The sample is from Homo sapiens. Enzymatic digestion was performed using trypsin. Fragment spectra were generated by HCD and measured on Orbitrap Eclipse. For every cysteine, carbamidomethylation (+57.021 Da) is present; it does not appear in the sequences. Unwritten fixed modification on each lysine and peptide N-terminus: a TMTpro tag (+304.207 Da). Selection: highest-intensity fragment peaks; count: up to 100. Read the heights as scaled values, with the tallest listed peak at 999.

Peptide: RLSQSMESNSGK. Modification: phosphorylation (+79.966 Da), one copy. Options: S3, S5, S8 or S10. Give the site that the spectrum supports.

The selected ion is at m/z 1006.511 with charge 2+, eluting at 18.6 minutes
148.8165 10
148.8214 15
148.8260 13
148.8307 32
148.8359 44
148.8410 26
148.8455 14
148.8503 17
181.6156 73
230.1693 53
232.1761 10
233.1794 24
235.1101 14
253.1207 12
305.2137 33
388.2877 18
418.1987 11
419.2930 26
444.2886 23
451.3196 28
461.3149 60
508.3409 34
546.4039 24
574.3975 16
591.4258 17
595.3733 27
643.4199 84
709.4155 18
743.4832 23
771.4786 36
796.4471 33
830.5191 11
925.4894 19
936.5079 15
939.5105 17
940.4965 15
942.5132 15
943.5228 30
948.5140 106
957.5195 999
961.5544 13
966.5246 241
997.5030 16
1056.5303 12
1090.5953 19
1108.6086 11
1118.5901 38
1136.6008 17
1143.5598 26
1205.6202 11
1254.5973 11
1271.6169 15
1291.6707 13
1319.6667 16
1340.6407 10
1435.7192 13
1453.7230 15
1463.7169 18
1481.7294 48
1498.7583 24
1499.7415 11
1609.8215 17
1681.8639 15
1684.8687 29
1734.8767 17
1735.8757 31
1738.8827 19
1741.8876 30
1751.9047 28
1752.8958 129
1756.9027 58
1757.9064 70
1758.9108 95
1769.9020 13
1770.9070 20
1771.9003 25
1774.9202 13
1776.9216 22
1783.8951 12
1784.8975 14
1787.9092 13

The modified site is S3, giving RLS(+79.97)QSMESNSGK. Evidence: y8 at 1143.5598 and y9 at 1271.6169. Fits S3. Does not fit S5. The ion evidence from y5 at 796.4471, y6 at 925.4894 and y8 at 1143.5598 matches a modified S3 and not a modification on S8. y3 at 595.3733, y5 at 796.4471 and y8 at 1143.5598 can be explained by S3 but not by S10.

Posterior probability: 99%
Assigned peaks: 957.5195 precursor-H3PO4++, 643.4199 b3-H3PO4, 461.3149 b1, 1118.5901 b7-H3PO4, 771.4786 b4-H3PO4, 508.3409 y2, 796.4471 y5, 305.2137 intact tag, 451.3196 y1, 595.3733 y3, 1143.5598 y8, 546.4039 a2, 925.4894 y6, 1463.7169 b11-H3PO4, 709.4155 y4, 1319.6667 b9-H3PO4, 997.5030 precursor-H2O++, 574.3975 b2, 1271.6169 y9, 1453.7230 y11-H3PO4, 1056.5303 y7, 1205.6202 b8-H3PO4, 1254.5973 y9-NH3, 1340.6407 y10-H3PO4